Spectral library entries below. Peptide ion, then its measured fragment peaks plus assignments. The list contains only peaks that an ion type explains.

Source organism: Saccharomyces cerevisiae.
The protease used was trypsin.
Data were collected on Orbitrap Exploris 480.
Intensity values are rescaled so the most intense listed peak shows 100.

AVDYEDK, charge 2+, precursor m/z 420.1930
129.103 22 y1-H2O
130.087 13 y1-NH3
136.076 10 imm Y
143.118 100 a2
147.114 18 y1
171.113 20 b2
251.103 30 int DY-CO
262.141 39 y2
279.100 10 int DY
373.174 25 y3-H2O
391.184 9 y3
408.139 14 int DYE
554.247 23 y4
669.270 56 y5
768.339 8 y6
Estimated confidence: 99%

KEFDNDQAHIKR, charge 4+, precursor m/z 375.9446
110.071 20 imm H
120.081 100 imm F
158.093 6 y1-NH3
175.119 40 y1
240.133 19 b2-H2O
277.183 13 y4(2+)
303.215 16 y2
312.700 20 y5(2+)
322.189 7 int AHI
368.219 22 y6-NH3(2+)
388.190 5 b3-NH3
405.217 11 b3
416.298 25 y3
434.241 5 y7(2+)
450.245 6 int QAHI
520.240 8 b4
553.355 11 y4
624.397 5 y5
Estimated confidence: 99%